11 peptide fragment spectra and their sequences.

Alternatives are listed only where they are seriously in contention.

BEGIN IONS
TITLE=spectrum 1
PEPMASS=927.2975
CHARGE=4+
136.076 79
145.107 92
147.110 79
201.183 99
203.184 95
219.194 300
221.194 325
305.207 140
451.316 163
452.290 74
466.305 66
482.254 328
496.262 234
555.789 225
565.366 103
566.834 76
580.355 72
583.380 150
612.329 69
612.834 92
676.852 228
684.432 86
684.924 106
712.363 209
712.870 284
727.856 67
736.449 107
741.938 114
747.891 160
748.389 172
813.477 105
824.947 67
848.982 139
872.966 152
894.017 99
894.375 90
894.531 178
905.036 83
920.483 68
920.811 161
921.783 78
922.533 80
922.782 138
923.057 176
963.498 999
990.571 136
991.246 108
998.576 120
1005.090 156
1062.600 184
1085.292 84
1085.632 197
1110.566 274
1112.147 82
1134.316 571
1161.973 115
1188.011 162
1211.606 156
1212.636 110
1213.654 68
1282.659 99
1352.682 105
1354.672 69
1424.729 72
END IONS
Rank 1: (itraq8)-FAALK(itraq8)LDDVDSIVQAVQK(itraq8)DGVEK(itraq8) isolated at M+1
P(correct): 90%
Molecular formula: C138[13C]28H278N40[15N]4O49 | Protein match: Uncharacterized protein (PTTT1_LOCUS14250, A0A8J9S3Q2)
Annotation:
451.316: y1
580.355: y2
736.449: y4
905.036: y11 2+
1005.090: y13 2+
1112.147: y15 2+
1085.292: y22 3+
684.432: b7 2+
741.938: b8 2+
848.982: b10 2+
998.576: b13 2+
1062.600: b14 2+
990.571: b19 3+
922.533: prec-H2O 4+
922.782: prec-NH3 4+
1085.632: y22 3+ isotope

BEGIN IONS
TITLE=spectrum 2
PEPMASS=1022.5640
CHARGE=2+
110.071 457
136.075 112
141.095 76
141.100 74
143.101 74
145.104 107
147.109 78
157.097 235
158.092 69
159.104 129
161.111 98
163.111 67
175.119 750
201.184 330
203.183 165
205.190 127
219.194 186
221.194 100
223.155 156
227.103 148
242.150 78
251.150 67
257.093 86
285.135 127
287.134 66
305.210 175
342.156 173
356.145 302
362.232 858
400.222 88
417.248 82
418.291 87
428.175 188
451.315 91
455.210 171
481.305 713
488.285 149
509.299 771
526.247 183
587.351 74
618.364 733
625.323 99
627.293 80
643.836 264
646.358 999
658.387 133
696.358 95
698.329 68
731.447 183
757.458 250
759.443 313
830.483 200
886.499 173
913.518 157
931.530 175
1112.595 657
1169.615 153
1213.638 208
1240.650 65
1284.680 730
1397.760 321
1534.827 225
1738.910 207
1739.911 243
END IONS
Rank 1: (itraq8)-GFHIATPEEVAVALER isolated at M+1
P(correct): 99%
Molecular formula: C85[13C]7H147N24[15N]O27 | Protein match: Uncharacterized protein (PTTT1_LOCUS7351, A0A8J9S3F7)
Annotation:
175.119: y1
417.248: y3
488.285: y4
587.351: y5
658.387: y6
757.458: y7
886.499: y8
1112.595: y10
1213.638: y11
1284.680: y12
1397.760: y13
1534.827: y14
362.232: b1
509.299: b2
646.358: b3
759.443: b4
830.483: b5
931.530: b6
643.836: b9 2+
158.092: y1-NH3
287.134: y2-NH3
400.222: y3-NH3
913.518: b6-H2O
481.305: a2
618.364: a3
731.447: a4
223.155: HI-CO internal
227.103: PE internal
242.150: AVA internal
251.150: HI internal
285.135: FH internal
356.145: PEE internal
455.210: PEEV internal
526.247: PEEVA internal
625.323: PEEVAV internal
110.071: imm. H
305.210: intact tag

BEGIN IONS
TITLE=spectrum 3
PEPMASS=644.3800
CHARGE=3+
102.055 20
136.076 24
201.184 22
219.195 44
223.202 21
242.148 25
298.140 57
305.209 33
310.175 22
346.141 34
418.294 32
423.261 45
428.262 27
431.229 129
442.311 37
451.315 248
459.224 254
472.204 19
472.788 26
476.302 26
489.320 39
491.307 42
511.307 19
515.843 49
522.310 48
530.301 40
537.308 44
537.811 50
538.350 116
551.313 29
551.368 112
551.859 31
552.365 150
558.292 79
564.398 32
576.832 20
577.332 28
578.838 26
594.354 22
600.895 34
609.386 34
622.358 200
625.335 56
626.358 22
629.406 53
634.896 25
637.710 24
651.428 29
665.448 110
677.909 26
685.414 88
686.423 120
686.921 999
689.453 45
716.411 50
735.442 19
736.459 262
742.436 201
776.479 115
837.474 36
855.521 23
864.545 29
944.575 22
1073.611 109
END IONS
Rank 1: (itraq8)-LTVASPAELGFSK(itraq8) isolated at M+3
P(correct): 99%
Molecular formula: C74[13C]14H146N20[15N]2O25 | Protein match: Large ribosomal subunit protein eL22 (PTTT1_LOCUS20354, A0A8J9S5Z7)
Annotation:
451.315: y1
538.350: y2
685.414: y3
742.436: y4
855.521: y5
428.262: y5 2+
576.832: y8 2+
418.294: b1
689.453: b4
776.479: b5
944.575: b7
1073.611: b8
637.710: prec-NH3 3+
298.140: PAE internal
102.055: imm. E
305.209: intact tag
577.332: y8 2+ isotope
686.423: y3 isotope

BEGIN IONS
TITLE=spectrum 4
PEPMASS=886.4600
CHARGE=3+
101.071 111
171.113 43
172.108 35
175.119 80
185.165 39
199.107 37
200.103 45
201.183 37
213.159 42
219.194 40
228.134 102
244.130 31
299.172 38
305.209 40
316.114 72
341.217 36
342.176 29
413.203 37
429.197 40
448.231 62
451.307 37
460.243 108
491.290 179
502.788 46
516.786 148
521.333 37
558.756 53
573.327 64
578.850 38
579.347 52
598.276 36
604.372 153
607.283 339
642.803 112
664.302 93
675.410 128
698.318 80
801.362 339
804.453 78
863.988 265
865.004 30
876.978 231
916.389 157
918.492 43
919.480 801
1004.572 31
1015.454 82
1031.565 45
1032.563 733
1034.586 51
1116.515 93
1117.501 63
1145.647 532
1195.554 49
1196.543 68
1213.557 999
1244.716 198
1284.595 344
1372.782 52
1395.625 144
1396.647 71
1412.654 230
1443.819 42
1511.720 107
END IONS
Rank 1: (itraq8)-WLAEDILVQAPTVDHSESWR isolated at M+1
P(correct): 99%
Molecular formula: C113[13C]7H182N31[15N]O36 | Protein match: SET domain-containing protein (PTTT1_LOCUS2480, A0A8J9RY90)
Annotation:
175.119: y1
448.231: y3
664.302: y5
801.362: y6
916.389: y7
1015.454: y8
1116.515: y9
558.756: y9 2+
1213.557: y10
607.283: y10 2+
1284.595: y11
642.803: y11 2+
1412.654: y12
1511.720: y13
491.290: b1
604.372: b2
675.410: b3
804.453: b4
919.480: b5
1032.563: b6
1145.647: b7
1244.716: b8
1372.782: b9
1443.819: b10
1195.554: y10-H2O
598.276: y10-H2O 2+
1395.625: y12-NH3
698.318: y12-NH3 2+
1004.572: a6
171.113: PT-CO internal
172.108: QA-CO internal
185.165: LV-CO internal
199.107: PT internal
200.103: QA internal
213.159: LV internal
228.134: VQ internal
299.172: VQA internal
316.114: AED internal
341.217: LVQ internal
413.203: PTVD internal
429.197: LAED internal
101.071: imm. Q

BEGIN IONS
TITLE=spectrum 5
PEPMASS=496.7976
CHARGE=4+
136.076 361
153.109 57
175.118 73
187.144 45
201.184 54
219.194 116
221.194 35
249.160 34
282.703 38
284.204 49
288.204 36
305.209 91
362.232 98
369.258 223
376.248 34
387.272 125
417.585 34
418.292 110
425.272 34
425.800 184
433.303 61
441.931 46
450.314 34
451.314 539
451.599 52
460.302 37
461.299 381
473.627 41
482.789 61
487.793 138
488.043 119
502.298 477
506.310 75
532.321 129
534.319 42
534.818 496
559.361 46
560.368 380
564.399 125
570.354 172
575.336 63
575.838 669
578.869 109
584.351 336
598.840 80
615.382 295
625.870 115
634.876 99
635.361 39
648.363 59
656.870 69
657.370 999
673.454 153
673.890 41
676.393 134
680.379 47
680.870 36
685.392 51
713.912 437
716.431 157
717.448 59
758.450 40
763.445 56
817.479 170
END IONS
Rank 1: (itraq8)-K(itraq8)LC(cam)GVTTLDVIR isolated at M+1
P(correct): 99%
Molecular formula: C73[13C]14H155N23[15N]2O24S | Protein match: malate dehydrogenase (PTTT1_LOCUS33336, A0A8J9SQU9)
Annotation:
175.118: y1
288.204: y2
387.272: y3
502.298: y4
615.382: y5
716.431: y6
817.479: y7
369.258: b1 2+
425.800: b2 2+
534.319: b4 2+
625.870: b6-NH3 2+
676.393: b7-NH3 2+
534.818: b4 2+ isotope

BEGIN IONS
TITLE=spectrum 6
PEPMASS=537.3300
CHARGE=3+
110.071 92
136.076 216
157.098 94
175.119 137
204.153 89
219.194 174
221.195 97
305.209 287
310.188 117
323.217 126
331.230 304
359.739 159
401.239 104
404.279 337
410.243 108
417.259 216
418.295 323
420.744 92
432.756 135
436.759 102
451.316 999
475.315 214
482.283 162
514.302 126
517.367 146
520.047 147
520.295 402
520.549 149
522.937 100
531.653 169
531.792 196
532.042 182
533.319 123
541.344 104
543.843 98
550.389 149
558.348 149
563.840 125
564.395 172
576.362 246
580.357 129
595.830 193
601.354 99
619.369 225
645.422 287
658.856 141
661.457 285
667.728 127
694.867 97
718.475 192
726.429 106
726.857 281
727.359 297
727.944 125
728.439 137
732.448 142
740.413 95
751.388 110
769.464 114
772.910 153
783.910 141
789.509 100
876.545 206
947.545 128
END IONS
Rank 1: (itraq8)-VLQPGMQVK(itraq8) isolated at M+2
P(correct): 98%
Molecular formula: C58[13C]14H126N18[15N]2O18S | Protein match: S1 motif domain-containing protein (PHATRDRAFT_10847, B7FU58)
Annotation:
451.316: y1
550.389: y2
482.283: y6 2+
404.279: b1
517.367: b2
645.422: b3

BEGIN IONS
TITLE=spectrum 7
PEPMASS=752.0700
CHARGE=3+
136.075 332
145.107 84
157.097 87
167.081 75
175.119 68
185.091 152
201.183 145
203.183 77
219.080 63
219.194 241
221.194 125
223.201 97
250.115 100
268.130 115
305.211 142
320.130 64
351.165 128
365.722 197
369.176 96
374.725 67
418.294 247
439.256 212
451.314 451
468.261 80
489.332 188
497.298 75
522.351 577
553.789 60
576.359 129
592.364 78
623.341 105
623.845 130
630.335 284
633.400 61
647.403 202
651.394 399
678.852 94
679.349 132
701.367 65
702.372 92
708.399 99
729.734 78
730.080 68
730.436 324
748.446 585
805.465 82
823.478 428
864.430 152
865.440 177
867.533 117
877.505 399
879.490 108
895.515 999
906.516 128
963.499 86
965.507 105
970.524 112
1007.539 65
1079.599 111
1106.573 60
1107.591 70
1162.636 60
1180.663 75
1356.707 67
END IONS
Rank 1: (itraq8)-LASATFPSTTM(ox)ATEAK(itraq8) isolated at M+3
P(correct): 99%
Molecular formula: C84[13C]14H163N23[15N]2O32S | Protein match: tyrosine--tRNA ligase (PHATRDRAFT_45368, B7FXF6)
Annotation:
451.314: y1
522.351: y2
651.394: y3
823.478: y5
970.524: y6
630.335: y9 2+
1356.707: y10
678.852: y10 2+
418.294: b1
489.332: b2
576.359: b3
647.403: b4
748.446: b5
895.515: b6
1079.599: b8
1180.663: b9
805.465: y5-H2O
906.516: y6-CH4SO
730.436: b5-H2O
877.505: b6-H2O
1162.636: b9-H2O
729.734: prec-CH4SO 3+
157.097: PS-CO internal
167.081: PS-H2O internal
185.091: PS internal
219.080: M(ox)A internal
305.211: intact tag
679.349: y10 2+ isotope

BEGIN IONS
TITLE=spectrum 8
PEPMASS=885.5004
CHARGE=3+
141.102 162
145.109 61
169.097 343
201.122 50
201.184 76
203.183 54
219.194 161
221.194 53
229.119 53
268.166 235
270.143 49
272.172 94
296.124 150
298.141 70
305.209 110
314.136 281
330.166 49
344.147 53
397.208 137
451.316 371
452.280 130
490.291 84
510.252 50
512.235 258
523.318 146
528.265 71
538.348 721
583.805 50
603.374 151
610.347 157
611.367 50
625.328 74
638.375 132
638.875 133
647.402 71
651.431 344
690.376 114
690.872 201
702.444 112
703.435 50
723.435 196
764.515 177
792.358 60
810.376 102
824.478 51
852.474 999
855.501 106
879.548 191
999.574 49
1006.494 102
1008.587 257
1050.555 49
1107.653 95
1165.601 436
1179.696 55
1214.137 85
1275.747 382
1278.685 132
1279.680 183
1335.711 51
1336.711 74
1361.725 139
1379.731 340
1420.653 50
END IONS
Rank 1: (itraq8)-FASIQ(deam)PTDLTPAVEDLLSK(itraq8)
P(correct): 99%
Molecular formula: C106[13C]14H196N26[15N]2O38 | Protein match: oligopeptidase A (PTTT1_LOCUS2344, A0A8J9RZ95)
Annotation:
451.316: y1
538.348: y2
651.431: y3
764.515: y4
879.548: y5
1008.587: y6
1107.653: y7
1275.747: y9
638.375: y9 2+
452.280: b1
523.318: b2
610.347: b3
723.435: b4
852.474: b5
1165.601: b8
1278.685: b9
1379.731: b10
1361.725: b10-H2O
824.478: a5
141.102: PA-CO internal
169.097: PA internal
201.122: SI internal
229.119: DL internal
268.166: PAV internal
270.143: TPA internal
296.124: PTD-H2O internal
314.136: PTD internal
330.166: SIQ(deam) internal
344.147: VED internal
397.208: PAVE internal
512.235: PAVED internal
528.265: PTDLT internal
305.209: intact tag
638.875: y9 2+ isotope
1279.680: b9 isotope

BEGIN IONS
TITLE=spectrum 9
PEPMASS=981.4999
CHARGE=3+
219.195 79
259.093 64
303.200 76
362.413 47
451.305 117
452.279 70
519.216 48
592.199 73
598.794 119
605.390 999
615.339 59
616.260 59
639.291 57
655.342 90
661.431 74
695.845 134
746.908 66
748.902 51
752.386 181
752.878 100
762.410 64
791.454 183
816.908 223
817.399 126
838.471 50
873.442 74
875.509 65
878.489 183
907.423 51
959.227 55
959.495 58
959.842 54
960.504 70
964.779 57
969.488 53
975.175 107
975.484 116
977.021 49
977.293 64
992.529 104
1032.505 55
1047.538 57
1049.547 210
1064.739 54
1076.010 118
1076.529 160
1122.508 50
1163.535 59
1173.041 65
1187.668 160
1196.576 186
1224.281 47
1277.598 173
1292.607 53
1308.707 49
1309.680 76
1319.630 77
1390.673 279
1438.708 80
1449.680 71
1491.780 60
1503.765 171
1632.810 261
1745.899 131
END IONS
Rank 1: (itraq8)-FYFLGDDDLLEIM(ox)GNSGEPGK(itraq8) isolated at M+1
P(correct): 99%
Molecular formula: C118[13C]14H201N29[15N]2O42S | Protein match: Dynein heavy chain, cytoplasmic (DHC1, B7GDZ2)
Annotation:
605.390: y3
303.200: y3 2+
791.454: y5
878.489: y6
992.529: y7
1049.547: y8
1196.576: y9
598.794: y9 2+
1309.680: y10
655.342: y10 2+
1438.708: y11
452.279: b1
615.339: b2
762.410: b3
875.509: b4
1047.538: b6
1277.598: b8
1390.673: b9
1503.765: b10
1632.810: b11
1745.899: b12
975.175: prec-H2O 3+
975.484: prec-NH3 3+

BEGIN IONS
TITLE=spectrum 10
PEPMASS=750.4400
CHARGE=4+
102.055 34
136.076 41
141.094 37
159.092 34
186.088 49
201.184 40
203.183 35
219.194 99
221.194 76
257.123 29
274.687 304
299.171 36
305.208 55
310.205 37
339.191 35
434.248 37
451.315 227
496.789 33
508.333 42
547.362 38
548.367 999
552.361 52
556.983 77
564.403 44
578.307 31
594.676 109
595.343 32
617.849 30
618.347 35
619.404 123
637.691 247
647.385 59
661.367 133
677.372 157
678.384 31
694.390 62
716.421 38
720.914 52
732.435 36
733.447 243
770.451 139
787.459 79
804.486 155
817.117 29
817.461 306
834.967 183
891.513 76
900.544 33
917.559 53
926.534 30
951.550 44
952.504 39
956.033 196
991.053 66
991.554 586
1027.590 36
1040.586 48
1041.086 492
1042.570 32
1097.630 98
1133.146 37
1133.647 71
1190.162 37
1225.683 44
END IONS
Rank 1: (itraq8)-ESGVPSK(itraq8)FVELEAVLANAPK(itraq8) isolated at M+1
P(correct): 99%
Molecular formula: C115[13C]21H225N32[15N]3O39 | Protein match: Uncharacterized protein (PHATRDRAFT_34270, B7FVK0)
Annotation:
451.315: y1
548.367: y2
274.687: y2 2+
619.404: y3
310.205: y3 2+
733.447: y4
804.486: y5
917.559: y6
434.248: b1
578.307: b3
677.372: b4
647.385: b7 2+
720.914: b8 2+
770.451: b9 2+
834.967: b10 2+
891.513: b11 2+
956.033: b12 2+
991.554: b13 2+
1041.086: b14 2+
1097.630: b15 2+
1133.146: b16 2+
1190.162: b17 2+
1225.683: b18 2+
716.421: y4-NH3
787.459: y5-NH3
900.544: y6-NH3
186.088: AN internal
257.123: ANA internal
299.171: LAN internal
102.055: imm. E
305.208: intact tag
1133.647: b16 2+ isotope

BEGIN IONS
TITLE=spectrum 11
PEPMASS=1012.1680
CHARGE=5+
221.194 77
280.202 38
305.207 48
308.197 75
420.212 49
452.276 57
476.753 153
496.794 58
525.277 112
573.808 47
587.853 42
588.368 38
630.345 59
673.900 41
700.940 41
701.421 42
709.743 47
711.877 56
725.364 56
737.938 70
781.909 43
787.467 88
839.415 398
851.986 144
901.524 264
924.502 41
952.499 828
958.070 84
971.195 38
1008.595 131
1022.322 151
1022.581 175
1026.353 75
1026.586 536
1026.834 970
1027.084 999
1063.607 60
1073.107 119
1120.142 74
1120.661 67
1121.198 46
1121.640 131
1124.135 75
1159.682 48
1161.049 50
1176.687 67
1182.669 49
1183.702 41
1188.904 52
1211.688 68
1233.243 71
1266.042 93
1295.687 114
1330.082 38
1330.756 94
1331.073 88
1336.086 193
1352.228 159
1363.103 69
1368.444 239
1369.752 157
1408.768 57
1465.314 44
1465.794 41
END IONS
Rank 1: (itraq8)-FSEGNLPPIYSAIK(itraq8)IILDDNTETIVEVQQLLGDNK(itraq8)VR isolated at M+2
P(correct): 95%
Molecular formula: C206[13C]21H373N56[15N]3O69 | Protein match: ATP synthase subunit beta, chloroplastic (atpB, A0T0D2)
Annotation:
496.794: y6 2+
673.900: y9 2+
737.938: y10 2+
787.467: y11 2+
851.986: y12 2+
901.524: y13 2+
958.070: y14 2+
1008.595: y15 2+
1073.107: y16 2+
1295.687: y20 2+
1352.228: y21 2+
1408.768: y22 2+
1465.314: y23 2+
1182.669: y26 3+
1211.688: y27 3+
1266.042: y28 3+
1336.086: y30 3+
1368.444: y31 3+
452.276: b1
725.364: b4
839.415: b5
952.499: b6
1063.607: b14 2+
1120.142: b15 2+
1176.687: b16 2+
1233.243: b17 2+
924.502: a6
308.197: LPP internal

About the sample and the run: The specimen is from Phaeodactylum tricornutum. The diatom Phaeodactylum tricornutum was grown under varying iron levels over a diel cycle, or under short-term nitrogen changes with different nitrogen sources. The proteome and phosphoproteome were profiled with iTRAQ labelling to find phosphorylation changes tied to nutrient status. Enzyme: trypsin. The measurements were made on LTQ Orbitrap Velos.